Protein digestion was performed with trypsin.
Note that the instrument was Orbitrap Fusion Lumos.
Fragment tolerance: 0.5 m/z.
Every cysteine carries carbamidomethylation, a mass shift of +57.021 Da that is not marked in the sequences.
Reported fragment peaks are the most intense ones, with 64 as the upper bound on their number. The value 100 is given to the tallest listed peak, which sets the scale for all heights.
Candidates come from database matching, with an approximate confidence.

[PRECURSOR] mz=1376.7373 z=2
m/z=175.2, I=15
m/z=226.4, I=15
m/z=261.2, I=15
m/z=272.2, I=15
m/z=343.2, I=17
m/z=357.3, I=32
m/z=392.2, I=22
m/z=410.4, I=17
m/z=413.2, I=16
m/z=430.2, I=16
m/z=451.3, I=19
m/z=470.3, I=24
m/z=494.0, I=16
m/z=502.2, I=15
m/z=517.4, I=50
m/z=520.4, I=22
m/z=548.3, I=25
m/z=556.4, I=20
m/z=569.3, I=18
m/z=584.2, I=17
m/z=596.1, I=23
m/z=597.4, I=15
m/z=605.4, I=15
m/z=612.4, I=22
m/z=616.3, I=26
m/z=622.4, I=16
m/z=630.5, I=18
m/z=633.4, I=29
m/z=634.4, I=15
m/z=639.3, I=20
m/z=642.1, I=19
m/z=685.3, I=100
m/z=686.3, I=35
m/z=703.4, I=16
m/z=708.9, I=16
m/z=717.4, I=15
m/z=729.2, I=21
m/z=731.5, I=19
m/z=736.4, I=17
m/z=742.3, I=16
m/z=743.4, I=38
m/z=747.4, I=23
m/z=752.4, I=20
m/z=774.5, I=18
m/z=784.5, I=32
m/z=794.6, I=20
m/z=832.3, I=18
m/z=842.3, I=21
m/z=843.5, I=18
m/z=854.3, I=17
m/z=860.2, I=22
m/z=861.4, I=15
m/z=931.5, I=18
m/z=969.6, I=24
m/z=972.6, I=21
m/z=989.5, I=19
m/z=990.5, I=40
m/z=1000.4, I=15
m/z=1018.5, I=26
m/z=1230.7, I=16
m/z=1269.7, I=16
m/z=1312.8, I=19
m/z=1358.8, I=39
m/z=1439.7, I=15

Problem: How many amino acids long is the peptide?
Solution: It has 24 residues.

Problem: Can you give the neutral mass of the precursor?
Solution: 2751.460 Da, which is the difference m/z − 1.00728 multiplied by 2.

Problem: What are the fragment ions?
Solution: 175.2 is y1 | 451.3 is y3 | 685.3 is y5 | 784.5 is y6 | 969.6 is y8 | 1269.7 is y11 | 1439.7 is y13 | 357.3 is b3 | 470.3 is b4 | 633.4 is b5 | 972.6 is b8 | 616.3 is b5-NH3 | 605.4 is a5 | 634.4 is b5 M+1 | 686.3 is y5 M+1

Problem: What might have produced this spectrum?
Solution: LKDLYPELEVIGINADNAVPHYLR (confidence 0.99)

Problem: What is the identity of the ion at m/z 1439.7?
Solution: m/z 1439.7 is y13: the last 13 residues (GINADNAVPHYLR), charge 1+.

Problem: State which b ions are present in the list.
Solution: b3, b4, b5 and b8.

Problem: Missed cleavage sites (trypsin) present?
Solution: Uncut after K2; total 1.

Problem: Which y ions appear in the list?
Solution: y1, y3, y5, y6, y8, y11 and y13.